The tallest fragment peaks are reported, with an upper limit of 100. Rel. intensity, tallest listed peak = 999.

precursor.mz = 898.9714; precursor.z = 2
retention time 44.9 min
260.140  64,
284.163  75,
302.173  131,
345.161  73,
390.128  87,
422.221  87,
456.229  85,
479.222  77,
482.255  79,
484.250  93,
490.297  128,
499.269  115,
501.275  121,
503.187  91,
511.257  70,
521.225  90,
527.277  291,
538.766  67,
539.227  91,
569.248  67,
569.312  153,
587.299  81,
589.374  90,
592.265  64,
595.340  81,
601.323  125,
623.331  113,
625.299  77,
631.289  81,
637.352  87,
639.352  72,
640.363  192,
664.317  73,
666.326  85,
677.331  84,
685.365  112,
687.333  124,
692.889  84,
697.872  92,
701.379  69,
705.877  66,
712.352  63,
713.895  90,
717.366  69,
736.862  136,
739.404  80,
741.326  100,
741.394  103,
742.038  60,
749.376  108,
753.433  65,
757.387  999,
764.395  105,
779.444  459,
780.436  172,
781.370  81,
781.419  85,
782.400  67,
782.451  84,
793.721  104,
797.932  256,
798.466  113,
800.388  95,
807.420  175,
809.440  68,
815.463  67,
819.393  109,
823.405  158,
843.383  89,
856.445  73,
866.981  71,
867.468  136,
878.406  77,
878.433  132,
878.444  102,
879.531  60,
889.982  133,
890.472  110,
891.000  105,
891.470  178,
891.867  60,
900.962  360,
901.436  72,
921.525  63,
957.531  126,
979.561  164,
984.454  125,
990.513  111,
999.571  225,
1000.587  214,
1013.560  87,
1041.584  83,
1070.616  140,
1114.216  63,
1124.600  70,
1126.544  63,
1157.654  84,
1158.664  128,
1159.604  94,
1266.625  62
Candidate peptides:
  AMLGM[Oxidation]ANLSLPIFAGFK (75%)
  AMIGM[Oxidation]ANLSLPIFAGFK (10%)
The I/L forms fit the peaks equally well.
Precursor neutral mass: 1795.928 Da
Annotation under the best match: 779.444: y7, 797.932: y15^2+, 979.561: y9, 569.312: y5, 741.394: y14^2+, 456.229: b5-CH4SO, 595.340: y11-NH3^2+, 866.981: precursor-CH4SO^2+

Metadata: Organism(s): Flavobacterium sp. F52. Protease for the digest: trypsin. Data acquired on Orbitrap Fusion.